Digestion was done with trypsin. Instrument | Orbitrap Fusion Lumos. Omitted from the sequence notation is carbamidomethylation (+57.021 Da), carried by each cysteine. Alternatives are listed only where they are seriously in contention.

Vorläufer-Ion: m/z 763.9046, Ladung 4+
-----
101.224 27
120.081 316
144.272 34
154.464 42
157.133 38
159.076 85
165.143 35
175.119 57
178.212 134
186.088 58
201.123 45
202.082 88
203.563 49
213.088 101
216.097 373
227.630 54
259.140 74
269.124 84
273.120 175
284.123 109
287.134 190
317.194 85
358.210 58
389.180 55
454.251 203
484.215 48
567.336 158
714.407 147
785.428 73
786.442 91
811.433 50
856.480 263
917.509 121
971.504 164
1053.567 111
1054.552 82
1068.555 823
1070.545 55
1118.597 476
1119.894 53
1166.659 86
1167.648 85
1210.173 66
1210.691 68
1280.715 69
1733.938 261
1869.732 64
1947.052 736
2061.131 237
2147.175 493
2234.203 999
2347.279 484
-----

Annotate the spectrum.
175.12 (y1), 317.19 (y3), 454.25 (y4), 227.63 (y4^2), 567.34 (y5), 714.41 (y6), 856.48 (y8), 971.50 (y9), 1068.56 (y10), 1733.94 (y16), 1947.05 (y18), 2147.18 (y20), 2234.20 (y21), 2347.28 (y22), 159.08 (b2), 216.10 (b3), 287.13 (b4), 269.12 (b4-H2O), 259.14 (a4), 186.09 (internal NA), 201.12 (internal LS), 202.08 (internal SN), 213.09 (internal PD), 273.12 (internal SNA), 284.12 (internal PGE), 120.08 (imm. F)

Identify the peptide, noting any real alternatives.
TGGAFSNALSSLNVLRPGEIPDAAFIHAAR
Confidence in the match: 99%
Other possibilities: none found

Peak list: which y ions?
y1, y3, y4, y5, y6, y8, y9, y10, y16, y18, y20, y21 and y22.

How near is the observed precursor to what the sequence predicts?
With a calculated m/z of 763.9045, the error comes to +0.1 ppm.

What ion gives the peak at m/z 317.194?
The m/z 317.194 peak is y3, meaning the last 3 residues (AAR), charge 1+.